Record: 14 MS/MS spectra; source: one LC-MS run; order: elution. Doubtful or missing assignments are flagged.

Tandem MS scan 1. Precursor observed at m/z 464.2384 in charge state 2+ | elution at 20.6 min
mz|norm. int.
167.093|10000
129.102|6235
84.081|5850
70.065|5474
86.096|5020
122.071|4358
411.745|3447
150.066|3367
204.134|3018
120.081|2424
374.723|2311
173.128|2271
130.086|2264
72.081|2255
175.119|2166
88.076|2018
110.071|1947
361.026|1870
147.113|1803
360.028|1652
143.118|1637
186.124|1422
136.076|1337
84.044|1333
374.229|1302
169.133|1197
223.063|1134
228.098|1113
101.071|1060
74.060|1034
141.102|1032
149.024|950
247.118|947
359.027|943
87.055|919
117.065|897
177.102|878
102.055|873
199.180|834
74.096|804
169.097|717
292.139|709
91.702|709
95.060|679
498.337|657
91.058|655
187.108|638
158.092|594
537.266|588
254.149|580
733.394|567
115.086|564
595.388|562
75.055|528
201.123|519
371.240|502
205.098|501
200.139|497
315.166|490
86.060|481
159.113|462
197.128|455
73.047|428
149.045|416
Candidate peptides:
  (cam)-HPVGFEGK (confidence 60%)
  H(cam)PVGFEGK (confidence 15%)
The site of the modification is ambiguous.
Peak assignments for the first candidate: 167.09 = a1, 129.10 = y1-H2O, 84.08 = imm K-NH3, 70.07 = imm P, 204.13 = y2, 120.08 = imm F, 130.09 = y1-NH3, 72.08 = imm V, 110.07 = imm H, 147.11 = y1, 186.12 = y2-H2O, 84.04 = imm E-H2O, 102.06 = imm E, 292.14 = b2, 187.11 = y2-NH3, 537.27 = y5, 254.15 = internal-PVG, 733.39 = y7, 315.17 = y3-H2O

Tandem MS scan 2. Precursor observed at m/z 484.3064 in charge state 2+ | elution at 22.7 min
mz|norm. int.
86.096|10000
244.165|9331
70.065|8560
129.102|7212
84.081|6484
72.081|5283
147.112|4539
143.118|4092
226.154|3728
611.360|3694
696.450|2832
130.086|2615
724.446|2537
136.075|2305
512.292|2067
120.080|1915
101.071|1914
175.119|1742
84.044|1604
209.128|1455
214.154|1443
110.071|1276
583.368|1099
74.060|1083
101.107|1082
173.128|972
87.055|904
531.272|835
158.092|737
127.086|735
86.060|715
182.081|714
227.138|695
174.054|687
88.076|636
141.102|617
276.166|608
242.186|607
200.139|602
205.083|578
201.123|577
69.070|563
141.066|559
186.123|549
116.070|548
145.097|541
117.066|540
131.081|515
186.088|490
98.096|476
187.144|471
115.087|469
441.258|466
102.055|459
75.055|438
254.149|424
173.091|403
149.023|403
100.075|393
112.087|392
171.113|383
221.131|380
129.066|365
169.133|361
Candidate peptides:
  (cam)-RVQAVIPK (confidence 60%)
Peak assignments: 86.10 = imm L/I, 244.17 = y2, 70.07 = imm P, 129.10 = y1-H2O, 84.08 = imm K-NH3, 72.08 = imm V, 147.11 = y1, 143.12 = internal-AV-CO, 226.15 = y2-H2O, 611.36 = b5, 696.45 = a6, 130.09 = y1-NH3, 724.45 = b6, 512.29 = b4, 101.07 = imm Q, 84.04 = imm Q-NH3, 583.37 = a5, 101.11 = imm K, 227.14 = y2-NH3, 441.26 = b3, 112.09 = imm R-NH3, 171.11 = internal-AV

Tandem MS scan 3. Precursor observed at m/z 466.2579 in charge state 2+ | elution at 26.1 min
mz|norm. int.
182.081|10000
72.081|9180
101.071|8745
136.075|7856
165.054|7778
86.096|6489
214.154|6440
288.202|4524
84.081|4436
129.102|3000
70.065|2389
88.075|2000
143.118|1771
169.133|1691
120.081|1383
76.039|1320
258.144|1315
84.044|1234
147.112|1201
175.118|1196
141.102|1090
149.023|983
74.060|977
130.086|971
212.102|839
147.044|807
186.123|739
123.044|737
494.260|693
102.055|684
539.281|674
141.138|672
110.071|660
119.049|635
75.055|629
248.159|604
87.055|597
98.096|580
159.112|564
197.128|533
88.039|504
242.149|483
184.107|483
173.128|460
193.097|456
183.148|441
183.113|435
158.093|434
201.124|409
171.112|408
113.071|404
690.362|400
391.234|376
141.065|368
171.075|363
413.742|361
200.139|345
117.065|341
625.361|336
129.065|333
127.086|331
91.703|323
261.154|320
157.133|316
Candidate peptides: no peptide assigned

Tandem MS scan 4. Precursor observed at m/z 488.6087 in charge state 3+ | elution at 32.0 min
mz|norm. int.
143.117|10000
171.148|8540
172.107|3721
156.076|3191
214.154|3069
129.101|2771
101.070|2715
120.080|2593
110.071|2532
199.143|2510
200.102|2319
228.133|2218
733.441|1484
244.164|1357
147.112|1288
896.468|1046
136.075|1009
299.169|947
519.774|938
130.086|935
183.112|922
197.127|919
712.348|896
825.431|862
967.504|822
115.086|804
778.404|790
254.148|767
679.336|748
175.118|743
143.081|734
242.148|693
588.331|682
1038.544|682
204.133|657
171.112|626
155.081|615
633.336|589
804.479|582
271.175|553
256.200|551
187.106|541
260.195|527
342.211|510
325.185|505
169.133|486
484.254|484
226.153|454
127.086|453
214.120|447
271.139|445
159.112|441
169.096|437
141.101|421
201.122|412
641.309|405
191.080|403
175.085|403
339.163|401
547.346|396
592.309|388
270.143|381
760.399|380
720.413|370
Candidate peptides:
  VVAGVAAALAH(cam)KYH (confidence 65%)
  VVAGVAAALAHK(cam)YH (confidence 5%)
The site of the modification is ambiguous.
Peak assignments for the first candidate: 171.15 = a2, 156.08 = y1, 110.07 = imm H, 199.14 = b2, 228.13 = internal-VAG, 896.47 = y7, 136.08 = imm Y, 299.17 = internal-AGVA, 519.77 = y9^2, 712.35 = y5, 825.43 = y6, 967.50 = y8, 242.15 = internal-VAA, 1038.54 = y9, 633.34 = y12^2, 484.25 = y8^2, 641.31 = y4

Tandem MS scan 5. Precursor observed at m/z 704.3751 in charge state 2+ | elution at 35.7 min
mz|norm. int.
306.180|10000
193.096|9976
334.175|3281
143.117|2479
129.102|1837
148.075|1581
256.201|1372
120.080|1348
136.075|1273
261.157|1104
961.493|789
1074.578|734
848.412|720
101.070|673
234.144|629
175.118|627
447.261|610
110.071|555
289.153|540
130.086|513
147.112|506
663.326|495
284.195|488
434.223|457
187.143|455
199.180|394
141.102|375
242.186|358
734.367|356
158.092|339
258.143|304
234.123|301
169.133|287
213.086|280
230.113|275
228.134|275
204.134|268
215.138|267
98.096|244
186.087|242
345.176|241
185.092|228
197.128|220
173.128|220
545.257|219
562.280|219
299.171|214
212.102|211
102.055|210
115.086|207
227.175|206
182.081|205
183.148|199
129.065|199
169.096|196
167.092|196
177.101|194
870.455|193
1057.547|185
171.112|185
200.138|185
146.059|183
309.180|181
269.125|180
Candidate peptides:
  (cam)-YLILNATQAESK (confidence 70%)
Peak assignments: 306.18 = a2, 193.10 = a1, 334.18 = b2, 129.10 = y1-H2O, 136.08 = imm Y, 961.49 = y9, 1074.58 = y10, 848.41 = y8, 101.07 = imm Q, 234.14 = y2, 447.26 = b3, 130.09 = y1-NH3, 147.11 = y1, 663.33 = y6, 434.22 = y4, 199.18 = internal-LI-CO, 734.37 = y7, 158.09 = internal-NA-CO, 230.11 = internal-TQ, 228.13 = internal-LN, 186.09 = internal-NA, 345.18 = y3-H2O, 545.26 = y5-NH3, 562.28 = y5, 299.17 = internal-LNA, 212.10 = internal-TQ-H2O, 102.06 = imm E, 227.18 = internal-LI, 1057.55 = y10-NH3, 200.14 = internal-LN-CO

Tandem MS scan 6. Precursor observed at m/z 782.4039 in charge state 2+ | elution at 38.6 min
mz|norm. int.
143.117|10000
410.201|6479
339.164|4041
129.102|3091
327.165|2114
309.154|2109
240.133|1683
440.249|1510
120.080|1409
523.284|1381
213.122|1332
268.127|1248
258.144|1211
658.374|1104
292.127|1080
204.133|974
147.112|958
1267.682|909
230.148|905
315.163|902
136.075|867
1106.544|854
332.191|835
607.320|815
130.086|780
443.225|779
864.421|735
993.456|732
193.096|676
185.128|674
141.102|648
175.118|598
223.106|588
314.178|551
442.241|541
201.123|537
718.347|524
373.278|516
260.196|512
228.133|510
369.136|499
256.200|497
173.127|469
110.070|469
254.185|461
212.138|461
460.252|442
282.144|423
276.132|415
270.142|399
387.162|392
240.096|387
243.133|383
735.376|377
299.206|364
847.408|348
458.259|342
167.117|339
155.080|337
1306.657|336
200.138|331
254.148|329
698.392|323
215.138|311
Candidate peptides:
  (cam)-ISSLLEEQFQQGK (confidence 70%)
Peak assignments: 143.12 = a1, 129.10 = y1-H2O, 327.17 = b3-H2O, 240.13 = b2-H2O, 440.25 = b4-H2O, 120.08 = imm F, 258.14 = b2, 204.13 = y2, 147.11 = y1, 230.15 = a2, 315.16 = y3-NH3, 1106.54 = y9, 332.19 = y3, 607.32 = y5, 130.09 = y1-NH3, 443.23 = y4-NH3, 864.42 = y7, 993.46 = y8, 442.24 = y4-H2O, 201.12 = internal-SL, 718.35 = y6-NH3, 173.13 = internal-SL-CO, 460.25 = y4, 276.13 = internal-QF, 243.13 = internal-LE, 735.38 = y6, 458.26 = b4, 1306.66 = y11, 215.14 = internal-LE-CO

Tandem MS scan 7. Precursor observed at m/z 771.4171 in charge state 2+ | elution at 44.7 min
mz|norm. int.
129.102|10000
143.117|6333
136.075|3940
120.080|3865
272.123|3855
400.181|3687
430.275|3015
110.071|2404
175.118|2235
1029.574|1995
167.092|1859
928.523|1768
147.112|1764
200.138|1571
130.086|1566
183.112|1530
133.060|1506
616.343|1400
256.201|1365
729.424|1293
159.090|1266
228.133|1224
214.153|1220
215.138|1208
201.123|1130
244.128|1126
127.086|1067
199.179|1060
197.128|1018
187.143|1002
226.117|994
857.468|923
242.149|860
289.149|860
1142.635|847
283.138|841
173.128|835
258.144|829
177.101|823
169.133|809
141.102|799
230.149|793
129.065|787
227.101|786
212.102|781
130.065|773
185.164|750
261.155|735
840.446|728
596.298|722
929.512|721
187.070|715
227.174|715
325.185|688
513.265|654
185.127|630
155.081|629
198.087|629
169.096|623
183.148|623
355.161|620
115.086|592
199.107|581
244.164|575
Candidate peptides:
  (cam)-VDQLTAQLADLAAR (confidence 70%)
Peak assignments: 129.10 = a1, 272.12 = b2, 400.18 = b3, 430.28 = y4, 175.12 = y1, 1029.57 = y10, 928.52 = y9, 616.34 = y6, 729.42 = y7, 244.13 = a2, 857.47 = y8, 1142.64 = y11, 840.45 = y8-NH3, 596.30 = b5-H2O, 513.27 = b4

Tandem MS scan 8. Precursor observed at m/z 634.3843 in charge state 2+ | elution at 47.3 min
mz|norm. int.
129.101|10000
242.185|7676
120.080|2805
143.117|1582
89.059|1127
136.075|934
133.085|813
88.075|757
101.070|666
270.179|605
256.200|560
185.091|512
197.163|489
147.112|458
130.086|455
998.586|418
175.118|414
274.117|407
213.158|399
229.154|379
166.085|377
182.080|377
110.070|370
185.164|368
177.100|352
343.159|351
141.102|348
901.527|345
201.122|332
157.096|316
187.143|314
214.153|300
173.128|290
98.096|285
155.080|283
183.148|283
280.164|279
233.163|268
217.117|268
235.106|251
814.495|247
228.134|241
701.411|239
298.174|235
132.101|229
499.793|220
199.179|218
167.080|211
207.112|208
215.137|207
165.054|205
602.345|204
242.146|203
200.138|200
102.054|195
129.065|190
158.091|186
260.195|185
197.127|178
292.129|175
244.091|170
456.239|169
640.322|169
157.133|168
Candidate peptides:
  (cam)-VLPSIVNEVLK (confidence 75%)
Peak assignments: 129.10 = a1, 242.19 = a2, 270.18 = b2, 185.09 = internal-PS, 147.11 = y1, 130.09 = y1-NH3, 998.59 = y9, 213.16 = internal-IV, 185.16 = internal-IV-CO, 343.16 = internal-VNE, 901.53 = y8, 201.12 = internal-SI, 157.10 = b1, 173.13 = internal-SI-CO, 280.16 = internal-LPS-H2O, 814.50 = y7, 701.41 = y6, 298.17 = internal-LPS, 499.79 = y9^2, 167.08 = internal-PS-H2O, 602.35 = y5, 102.05 = imm E, 260.20 = y2, 244.09 = internal-NE, 456.24 = internal-IVNE, 640.32 = internal-PSIVNE

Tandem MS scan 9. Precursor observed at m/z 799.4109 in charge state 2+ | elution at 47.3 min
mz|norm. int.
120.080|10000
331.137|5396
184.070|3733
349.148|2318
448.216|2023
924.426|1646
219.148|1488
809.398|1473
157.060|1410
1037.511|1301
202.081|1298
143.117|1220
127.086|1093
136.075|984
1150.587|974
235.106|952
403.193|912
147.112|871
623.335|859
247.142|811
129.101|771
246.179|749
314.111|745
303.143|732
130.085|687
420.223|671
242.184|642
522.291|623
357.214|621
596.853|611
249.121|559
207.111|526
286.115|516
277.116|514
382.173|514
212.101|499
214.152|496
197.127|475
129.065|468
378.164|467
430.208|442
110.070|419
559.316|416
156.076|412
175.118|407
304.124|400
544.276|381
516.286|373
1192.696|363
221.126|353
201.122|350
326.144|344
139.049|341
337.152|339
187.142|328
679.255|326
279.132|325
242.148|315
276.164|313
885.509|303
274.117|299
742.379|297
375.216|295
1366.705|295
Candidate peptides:
  (cam)-GSFVLLDGETFEVK (confidence 85%)
Bonds covered: 11 of 13
Peak assignments: 120.08 = imm F, 331.14 = b3-H2O, 184.07 = b2-H2O, 349.15 = b3, 448.22 = b4, 924.43 = y8, 219.15 = internal-FV-CO, 809.40 = y7, 1037.51 = y9, 202.08 = b2, 1150.59 = y10, 235.11 = internal-SF, 147.11 = y1, 623.34 = y5, 247.14 = internal-FV, 129.10 = y1-H2O, 246.18 = y2, 130.09 = y1-NH3, 420.22 = a4, 522.29 = y4, 357.21 = y3-H2O, 249.12 = internal-TF, 207.11 = internal-SF-CO, 277.12 = internal-FE, 378.16 = internal-ETF, 430.21 = b4-H2O, 221.13 = internal-TF-CO, 742.38 = y13^2

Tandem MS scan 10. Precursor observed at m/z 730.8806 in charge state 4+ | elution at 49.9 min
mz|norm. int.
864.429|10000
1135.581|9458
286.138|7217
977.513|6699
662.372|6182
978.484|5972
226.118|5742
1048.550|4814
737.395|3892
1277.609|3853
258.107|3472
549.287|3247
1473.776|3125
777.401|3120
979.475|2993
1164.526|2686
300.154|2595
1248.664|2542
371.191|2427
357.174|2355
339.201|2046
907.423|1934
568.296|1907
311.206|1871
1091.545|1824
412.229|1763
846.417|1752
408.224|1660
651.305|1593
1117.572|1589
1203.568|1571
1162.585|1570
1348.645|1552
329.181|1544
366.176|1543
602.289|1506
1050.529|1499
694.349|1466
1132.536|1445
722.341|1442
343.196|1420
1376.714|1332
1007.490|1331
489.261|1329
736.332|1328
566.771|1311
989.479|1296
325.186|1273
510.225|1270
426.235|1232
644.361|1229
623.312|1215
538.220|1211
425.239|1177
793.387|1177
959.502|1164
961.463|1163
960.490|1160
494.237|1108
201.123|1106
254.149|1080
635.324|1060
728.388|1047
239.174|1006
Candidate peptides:
  VADALANAAGHLDDLPGALSALSDLHAH(cam)K (confidence 35%)
Peak assignments: 864.43 = y7, 1135.58 = y10, 286.14 = b3, 977.51 = y8, 662.37 = y5, 226.12 = internal-PGA, 1048.55 = y9, 737.40 = y14^2, 258.11 = internal-ADA, 549.29 = y4, 1473.78 = y14, 777.40 = y6, 300.15 = internal-DAL, 1248.66 = y11, 371.19 = internal-ADAL, 357.17 = b4, 339.20 = internal-LPGA, 568.30 = y10^2, 412.23 = y3, 846.42 = y7-H2O, 1117.57 = y10-H2O, 329.18 = a4, 366.18 = internal-HLD, 343.20 = internal-ALSA, 1376.71 = y13, 489.26 = y8^2, 426.24 = internal-PGALS, 959.50 = y8-H2O, 960.49 = y8-NH3, 201.12 = internal-LS, 728.39 = y14-H2O^2

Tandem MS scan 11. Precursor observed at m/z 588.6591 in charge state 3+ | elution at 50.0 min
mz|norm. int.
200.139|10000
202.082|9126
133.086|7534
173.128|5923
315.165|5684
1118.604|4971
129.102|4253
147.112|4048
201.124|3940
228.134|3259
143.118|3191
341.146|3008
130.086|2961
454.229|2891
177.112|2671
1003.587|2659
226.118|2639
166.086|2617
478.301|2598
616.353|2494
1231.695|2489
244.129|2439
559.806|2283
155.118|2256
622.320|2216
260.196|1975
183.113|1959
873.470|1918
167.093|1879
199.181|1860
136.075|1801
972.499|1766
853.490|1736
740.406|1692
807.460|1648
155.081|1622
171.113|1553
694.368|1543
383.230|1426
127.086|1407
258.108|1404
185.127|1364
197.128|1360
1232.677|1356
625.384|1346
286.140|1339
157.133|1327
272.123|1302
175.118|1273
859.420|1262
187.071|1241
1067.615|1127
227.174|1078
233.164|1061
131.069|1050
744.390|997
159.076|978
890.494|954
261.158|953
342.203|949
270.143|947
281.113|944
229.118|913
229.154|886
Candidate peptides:
  ISNLIDIM(cam)ITDAFLK (confidence 20%)
  ISNLID(cam)IMITDAFLK (confidence 5%)
The site of the modification is ambiguous.
Peak assignments for the first candidate: 173.13 = a2, 315.17 = b3, 129.10 = y1-H2O, 147.11 = y1, 201.12 = b2, 130.09 = y1-NH3, 478.30 = y4, 260.20 = y2, 183.11 = b2-H2O, 807.46 = y7, 694.37 = y6, 342.20 = internal-LID

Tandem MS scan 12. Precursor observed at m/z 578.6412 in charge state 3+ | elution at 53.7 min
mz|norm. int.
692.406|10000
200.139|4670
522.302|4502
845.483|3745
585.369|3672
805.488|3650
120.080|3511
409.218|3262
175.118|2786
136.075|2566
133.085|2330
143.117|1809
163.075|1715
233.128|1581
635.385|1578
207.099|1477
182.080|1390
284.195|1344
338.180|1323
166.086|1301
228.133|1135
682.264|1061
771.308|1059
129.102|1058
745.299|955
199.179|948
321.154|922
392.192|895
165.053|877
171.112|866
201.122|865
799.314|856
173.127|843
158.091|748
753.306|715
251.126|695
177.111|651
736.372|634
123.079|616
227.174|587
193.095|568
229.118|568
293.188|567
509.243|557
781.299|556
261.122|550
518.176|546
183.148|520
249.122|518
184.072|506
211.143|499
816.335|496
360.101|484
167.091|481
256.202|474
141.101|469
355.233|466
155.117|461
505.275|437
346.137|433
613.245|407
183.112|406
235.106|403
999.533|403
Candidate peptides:
  (cam)-GLGTDEDAIIGILAYR (confidence 40%)
  GLGTDE(cam)DAIIGILAYR (confidence 10%)
  GLGTD(cam)EDAIIGILAYR (confidence 10%)
The site of the modification is ambiguous.
Peak assignments for the first candidate: 692.41 = y6, 200.14 = a2, 522.30 = y4, 805.49 = y7, 409.22 = y3, 175.12 = y1, 136.08 = imm Y, 143.12 = internal-LG-CO, 635.39 = y5, 284.20 = internal-IIG, 338.18 = y2, 228.13 = b2, 745.30 = b7, 199.18 = internal-II-CO, 321.15 = y2-NH3, 392.19 = y3-NH3, 171.11 = internal-LG, 158.09 = y1-NH3, 227.17 = internal-II, 816.34 = b8, 360.10 = internal-DED, 355.23 = internal-AIIG, 505.28 = y4-NH3, 235.11 = internal-AY

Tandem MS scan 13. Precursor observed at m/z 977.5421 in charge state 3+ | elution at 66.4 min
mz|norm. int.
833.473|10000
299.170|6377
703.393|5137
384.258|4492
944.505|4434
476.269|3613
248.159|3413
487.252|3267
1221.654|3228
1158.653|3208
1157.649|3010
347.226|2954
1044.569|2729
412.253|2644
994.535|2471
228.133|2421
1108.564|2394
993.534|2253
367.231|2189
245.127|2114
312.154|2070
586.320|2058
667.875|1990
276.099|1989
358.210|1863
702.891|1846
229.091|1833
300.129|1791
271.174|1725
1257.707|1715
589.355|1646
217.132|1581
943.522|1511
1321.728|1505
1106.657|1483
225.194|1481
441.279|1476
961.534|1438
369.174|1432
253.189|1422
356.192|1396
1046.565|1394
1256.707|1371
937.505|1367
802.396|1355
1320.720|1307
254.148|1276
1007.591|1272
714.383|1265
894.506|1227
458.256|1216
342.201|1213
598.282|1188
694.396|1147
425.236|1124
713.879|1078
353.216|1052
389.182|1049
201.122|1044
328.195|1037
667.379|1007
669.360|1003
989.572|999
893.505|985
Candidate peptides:
  ALGGIGPVDLLVNNAALVIM(ox)QPFLEVTK plus a sodium ion in place of a proton (+21.982 Da), site not determined (confidence 40%)
Peak assignments: 833.47 = y7, 299.17 = b4, 384.26 = a5, 944.51 = y8-NH3, 476.27 = y4, 248.16 = y2, 487.25 = internal-PFLE, 1221.65 = y10, 1158.65 = y10-CH4SO M+1, 1157.65 = y10-CH4SO, 347.23 = y3, 1044.57 = y9-CH4SO, 412.25 = b5, 228.13 = internal-LGG, 1108.56 = y9, 367.23 = internal-IGPV, 586.32 = internal-PFLEV, 358.21 = internal-PFL, 300.13 = internal-NNA, 271.17 = a4, 589.36 = y5, 943.52 = y8-H2O, 1321.73 = y11 M+1, 961.53 = y8, 802.40 = b9, 1320.72 = y11, 254.15 = internal-GPV, 458.26 = y4-H2O, 342.20 = internal-LEV, 389.18 = internal-IM(ox)Q

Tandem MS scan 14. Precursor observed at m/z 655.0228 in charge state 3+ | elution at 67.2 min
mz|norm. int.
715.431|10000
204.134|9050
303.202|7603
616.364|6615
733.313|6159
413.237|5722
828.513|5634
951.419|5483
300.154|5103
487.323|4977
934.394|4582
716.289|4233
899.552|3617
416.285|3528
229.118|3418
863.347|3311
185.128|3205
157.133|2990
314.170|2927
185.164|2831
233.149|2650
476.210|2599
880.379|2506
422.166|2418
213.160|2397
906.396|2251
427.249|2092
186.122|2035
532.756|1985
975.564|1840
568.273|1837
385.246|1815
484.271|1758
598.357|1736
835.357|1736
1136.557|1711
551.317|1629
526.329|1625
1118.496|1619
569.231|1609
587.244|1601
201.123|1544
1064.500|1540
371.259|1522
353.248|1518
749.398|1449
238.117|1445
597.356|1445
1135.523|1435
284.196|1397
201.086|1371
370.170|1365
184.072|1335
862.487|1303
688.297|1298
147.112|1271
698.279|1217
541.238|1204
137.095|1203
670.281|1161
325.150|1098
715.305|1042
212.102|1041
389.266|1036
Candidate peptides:
  (cam)-GPGTSFEFALAIVEALVGK (confidence 40%)
Peak assignments: 715.43 = y7, 204.13 = y2, 303.20 = y3, 616.36 = y6, 733.31 = b7, 413.24 = internal-AIVE, 828.51 = y8, 951.42 = b9, 300.15 = internal-VEA, 487.32 = y5, 899.55 = y9, 416.29 = y4, 229.12 = internal-VE, 185.13 = internal-AL, 157.13 = internal-AL-CO, 314.17 = internal-EAL, 185.16 = internal-IV-CO, 880.38 = b8, 213.16 = internal-IV, 186.12 = y2-H2O, 598.36 = y6-H2O, 201.12 = internal-VE-CO, 1064.50 = b10, 284.20 = internal-AIV, 201.09 = internal-EA, 370.17 = b4, 147.11 = y1, 715.31 = b7-H2O, 212.10 = b2

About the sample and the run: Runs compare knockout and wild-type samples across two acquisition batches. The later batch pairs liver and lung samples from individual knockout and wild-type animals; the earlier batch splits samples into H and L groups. The sample: genotype: wild type. Proteolysis was carried out with trypsin. The method of fragmentation was HCD.